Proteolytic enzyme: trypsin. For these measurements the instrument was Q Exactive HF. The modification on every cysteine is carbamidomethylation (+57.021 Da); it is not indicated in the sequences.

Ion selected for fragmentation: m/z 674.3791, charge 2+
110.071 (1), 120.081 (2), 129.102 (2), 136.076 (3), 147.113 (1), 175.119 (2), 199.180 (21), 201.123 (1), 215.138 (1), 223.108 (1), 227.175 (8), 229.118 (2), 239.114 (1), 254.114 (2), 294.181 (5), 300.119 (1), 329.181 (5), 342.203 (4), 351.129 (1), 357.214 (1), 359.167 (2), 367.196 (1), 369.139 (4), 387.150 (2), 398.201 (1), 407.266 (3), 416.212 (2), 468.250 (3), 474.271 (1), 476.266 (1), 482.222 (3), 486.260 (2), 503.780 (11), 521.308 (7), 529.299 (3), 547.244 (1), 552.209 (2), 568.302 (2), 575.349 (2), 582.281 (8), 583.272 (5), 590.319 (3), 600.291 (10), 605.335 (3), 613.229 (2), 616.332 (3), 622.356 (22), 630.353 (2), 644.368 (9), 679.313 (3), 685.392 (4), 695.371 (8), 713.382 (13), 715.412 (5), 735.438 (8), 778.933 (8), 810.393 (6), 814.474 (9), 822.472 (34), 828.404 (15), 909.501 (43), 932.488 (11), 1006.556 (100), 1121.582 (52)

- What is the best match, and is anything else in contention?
  - LIDPSSITNIFK 99%

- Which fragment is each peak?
  147.113  y1+
294.181  y2+
407.266  y3+
521.308  y4+
622.356  y5+
735.438  y6+
822.472  y7+
909.501  y8+
1006.556  y9+
503.780  y9++
1121.582  y10+
227.175  b2+
342.203  b3+
129.102  y1-H2O+
199.180  a2+
201.123  int SI
215.138  int IT
229.118  int ID
300.119  int DPS
329.181  int ITN
387.150  int DPSS
416.212  int SITN
120.081  immonium F

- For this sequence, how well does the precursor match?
  Calculated m/z: 674.3796; error: -0.7 ppm.

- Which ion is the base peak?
  m/z 1006.556, ion y9+, the last 9 residues (PSSITNIFK), charge 1+.

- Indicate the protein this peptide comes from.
  Proteasome subunit alpha type (PPAR00522_LOCUS17007, A0A7S0VDM3, Polytomella parva), residues 59 to 70.

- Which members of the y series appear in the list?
  y1, y2, y3, y4, y5, y6, y7, y8, y9 and y10.